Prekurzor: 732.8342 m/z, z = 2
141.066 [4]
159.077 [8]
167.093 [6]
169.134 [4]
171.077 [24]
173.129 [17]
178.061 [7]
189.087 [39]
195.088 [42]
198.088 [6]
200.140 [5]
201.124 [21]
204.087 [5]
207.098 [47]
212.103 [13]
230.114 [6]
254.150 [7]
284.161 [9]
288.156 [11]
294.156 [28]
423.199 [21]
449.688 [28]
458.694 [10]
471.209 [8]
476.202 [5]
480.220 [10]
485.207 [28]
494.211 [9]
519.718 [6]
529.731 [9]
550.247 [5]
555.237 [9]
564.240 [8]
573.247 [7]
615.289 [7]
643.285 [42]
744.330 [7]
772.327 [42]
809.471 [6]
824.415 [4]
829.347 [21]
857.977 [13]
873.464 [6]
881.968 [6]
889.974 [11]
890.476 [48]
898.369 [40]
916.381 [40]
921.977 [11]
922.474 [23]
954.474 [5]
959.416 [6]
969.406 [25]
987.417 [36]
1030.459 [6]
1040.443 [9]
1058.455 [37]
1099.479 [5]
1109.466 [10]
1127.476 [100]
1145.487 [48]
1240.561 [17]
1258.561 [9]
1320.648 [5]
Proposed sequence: GHVEGYEGSAASIST - near certain, 99%
Modifications: none; Elemental formula: C61H93N17O25; Monoisotopic mass: 1463.6529 Da; Matched intensity: 77%; Backbone bonds with an ion: 12 of 14; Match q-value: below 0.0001; From protein: Disintegrin and metalloproteinase domain-containing protein 8 (Adam8, Q05910); Order not shown by the fragments: G1-H2, S14-T15
Peak identities:
ion	m/z
y2	207.098
b2	195.088
b3	294.156
b4	423.199
b5	480.220
b6	643.285
b7	772.327
b8	829.347
b9	916.381
b9(2+)	458.694
b10	987.417
b10(2+)	494.211
b11	1058.455
b11(2+)	529.731
b12	1145.487
b12(2+)	573.247
b13	1258.561
y2-18	189.087
b9-18	898.369
b9-18(2+)	449.688
b10-18	969.406
b10-18(2+)	485.207
b11-18	1040.443
b12-18	1127.476
b12-18(2+)	564.240
b13-18	1240.561
a2	167.093
a6	615.289
a7	744.330
a10	959.416
a11	1030.459
int(SA-18)	141.066
int(SA)	159.077
int(SI-28)	173.129
int(SI)	201.124
int(SAA-18)	212.103
int(SAA)	230.114
int(SIS)	288.156

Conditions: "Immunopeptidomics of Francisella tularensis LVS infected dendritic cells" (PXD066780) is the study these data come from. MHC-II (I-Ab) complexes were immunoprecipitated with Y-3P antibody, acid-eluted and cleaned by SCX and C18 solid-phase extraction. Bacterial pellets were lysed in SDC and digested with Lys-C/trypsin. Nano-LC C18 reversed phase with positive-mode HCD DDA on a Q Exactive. The peptides were analyzed without enzymatic digestion. Which instrument? Q Exactive.